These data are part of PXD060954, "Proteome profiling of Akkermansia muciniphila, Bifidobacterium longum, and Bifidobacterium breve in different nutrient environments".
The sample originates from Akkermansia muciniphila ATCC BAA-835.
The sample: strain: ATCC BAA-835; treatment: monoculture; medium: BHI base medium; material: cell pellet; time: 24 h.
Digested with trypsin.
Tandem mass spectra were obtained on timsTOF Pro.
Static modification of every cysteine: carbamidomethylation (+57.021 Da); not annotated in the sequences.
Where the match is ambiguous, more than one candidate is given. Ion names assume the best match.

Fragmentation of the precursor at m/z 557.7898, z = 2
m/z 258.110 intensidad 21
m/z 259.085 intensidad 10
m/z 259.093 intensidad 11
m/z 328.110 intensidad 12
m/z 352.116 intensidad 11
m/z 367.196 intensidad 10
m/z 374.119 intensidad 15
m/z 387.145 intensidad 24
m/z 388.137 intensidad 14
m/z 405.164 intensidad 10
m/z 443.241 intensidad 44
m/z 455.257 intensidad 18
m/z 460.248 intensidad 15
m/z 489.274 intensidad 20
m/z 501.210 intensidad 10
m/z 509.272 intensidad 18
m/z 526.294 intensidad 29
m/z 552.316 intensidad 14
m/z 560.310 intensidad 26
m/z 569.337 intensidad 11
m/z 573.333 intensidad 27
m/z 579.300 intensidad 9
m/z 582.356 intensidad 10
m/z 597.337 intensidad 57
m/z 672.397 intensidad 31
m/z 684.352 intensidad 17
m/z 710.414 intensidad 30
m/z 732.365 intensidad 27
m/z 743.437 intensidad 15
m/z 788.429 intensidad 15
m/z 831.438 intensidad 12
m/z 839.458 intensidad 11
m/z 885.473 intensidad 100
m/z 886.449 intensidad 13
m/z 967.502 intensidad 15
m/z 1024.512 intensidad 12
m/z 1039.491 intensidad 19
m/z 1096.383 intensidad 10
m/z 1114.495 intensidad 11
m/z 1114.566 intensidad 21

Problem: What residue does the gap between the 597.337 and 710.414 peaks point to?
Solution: A difference of 113.077 is observed; it matches leucine or isoleucine (L/I), residue mass 113.084.

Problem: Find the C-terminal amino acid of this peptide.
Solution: Glutamate (E)

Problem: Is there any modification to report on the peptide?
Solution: No, nothing to report.

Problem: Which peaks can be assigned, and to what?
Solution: 597.337 [b7], 710.414 [b8], 526.294 [b6], 387.145 [y3-18], 258.110 [y2-18], 1114.566 [prec], 455.257 [b5], 509.272 [b6-17], 967.502 [b10], 388.137 [y3-17], 839.458 [b9], 569.337 [a7], 259.093 [y2-17], 405.164 [y3], 501.210 [y4-17]

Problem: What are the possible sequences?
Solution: LAAAQAALEQE
Assignment confidence: high, 99%